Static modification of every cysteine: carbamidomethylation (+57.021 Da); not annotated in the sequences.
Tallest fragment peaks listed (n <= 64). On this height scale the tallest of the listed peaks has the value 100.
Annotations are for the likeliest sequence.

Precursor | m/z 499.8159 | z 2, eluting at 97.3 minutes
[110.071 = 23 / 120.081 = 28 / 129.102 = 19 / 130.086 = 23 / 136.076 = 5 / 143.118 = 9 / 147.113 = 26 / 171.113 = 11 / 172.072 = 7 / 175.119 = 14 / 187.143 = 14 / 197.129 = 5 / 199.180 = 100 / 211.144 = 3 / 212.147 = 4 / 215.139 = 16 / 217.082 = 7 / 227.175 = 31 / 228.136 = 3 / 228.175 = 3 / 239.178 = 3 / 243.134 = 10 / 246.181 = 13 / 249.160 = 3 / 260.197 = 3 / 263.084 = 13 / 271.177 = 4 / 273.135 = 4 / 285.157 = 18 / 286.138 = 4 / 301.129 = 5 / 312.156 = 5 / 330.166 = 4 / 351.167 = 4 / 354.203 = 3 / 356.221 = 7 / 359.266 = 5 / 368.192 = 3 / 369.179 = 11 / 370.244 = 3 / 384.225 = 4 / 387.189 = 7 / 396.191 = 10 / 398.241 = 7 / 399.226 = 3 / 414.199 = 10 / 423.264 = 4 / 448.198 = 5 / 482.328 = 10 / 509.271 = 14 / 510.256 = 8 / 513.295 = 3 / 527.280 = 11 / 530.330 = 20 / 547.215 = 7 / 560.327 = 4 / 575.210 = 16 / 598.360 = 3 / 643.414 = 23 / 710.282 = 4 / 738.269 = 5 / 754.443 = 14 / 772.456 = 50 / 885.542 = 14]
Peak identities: 147.113 = y1, 246.181 = y2, 359.266 = y3, 530.330 = y5, 643.414 = y6, 772.456 = y7, 885.542 = y8, 227.175 = b2, 356.221 = b3, 129.102 = y1-18, 130.086 = y1-17, 754.443 = y7-18, 199.180 = a2, 143.118 = int. LG-28, 171.113 = int. LG, 172.072 = int. GN, 215.139 = int. LE-28, 228.136 = int. NL, 243.134 = int. LE, 285.157 = int. LGN, 384.225 = int. GNLV, 398.241 = int. LGNL, 414.199 = int. ELGN
Best candidate: LLELGNLVK
How sure: very strong
Alternatives: none close
PTMs: none
Chemical formula: C46H83N11O13
Monoisotopic mass: 997.6172 Da
Matched intensity: 60%
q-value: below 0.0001
Protein match: Transcriptional regulator, IclR family (Rmet_1205, Q1LP35)
Position in protein: 76-84
Species: Cupriavidus metallidurans
Measured neutral mass: 997.617 Da

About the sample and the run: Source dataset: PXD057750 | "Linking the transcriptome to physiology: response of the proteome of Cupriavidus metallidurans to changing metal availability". The analysed material came from Cupriavidus metallidurans CH34. Sample conditions: medium: Tris-buffered mineral salt medium with sodium gluconate. Enzyme used for proteolysis: trypsin. Data were collected with HCD fragmentation on Orbitrap Exploris 480.